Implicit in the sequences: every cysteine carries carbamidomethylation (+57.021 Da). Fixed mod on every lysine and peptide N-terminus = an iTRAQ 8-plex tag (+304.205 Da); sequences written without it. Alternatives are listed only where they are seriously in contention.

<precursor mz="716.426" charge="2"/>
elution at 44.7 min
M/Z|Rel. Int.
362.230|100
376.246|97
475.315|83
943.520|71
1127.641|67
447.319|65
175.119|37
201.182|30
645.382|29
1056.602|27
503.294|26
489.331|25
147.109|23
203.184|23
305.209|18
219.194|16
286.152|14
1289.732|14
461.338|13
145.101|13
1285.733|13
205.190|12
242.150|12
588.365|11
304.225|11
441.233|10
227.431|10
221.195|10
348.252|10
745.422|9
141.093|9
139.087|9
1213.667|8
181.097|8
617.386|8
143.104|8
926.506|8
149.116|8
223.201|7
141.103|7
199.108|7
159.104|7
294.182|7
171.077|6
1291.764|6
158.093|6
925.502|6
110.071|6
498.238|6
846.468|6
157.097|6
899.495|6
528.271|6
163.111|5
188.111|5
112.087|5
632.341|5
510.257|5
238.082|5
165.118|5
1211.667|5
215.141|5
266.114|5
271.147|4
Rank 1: ALPTLESLQR (0.99)
Molecular formula: C56[13C]7H110N17[15N]O19
Theoretical neutral mass: 1430.8400 Da
Share of listed intensity explained: 34%
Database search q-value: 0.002
Precursor neutral mass: 1430.837 Da
Residues the ladder does not order: S7-Q9
Labelled peaks:
  112.087 immonium R-NH3
  158.093 y1-NH3+
  175.119 y1+
  286.152 y2-NH3+
  348.252 a1+
  376.246 b1+
  441.233 int PTLE
  461.338 a2+
  489.331 b2+
  503.294 y4+
  632.341 y5+
  745.422 y6+
  846.468 y7+
  925.502 y8-H2O+
  926.506 y8-NH3+
  943.520 y8+
  1056.602 y9+

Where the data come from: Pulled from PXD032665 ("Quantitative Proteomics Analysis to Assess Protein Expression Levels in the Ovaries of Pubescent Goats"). The sample comes from Capra hircus. The sample: strain: Anhui white goat; material: ovary; itraq mix: prepubertal and pubertal ovaries. Digest: trypsin. The mass spectrometer was Q Exactive HF.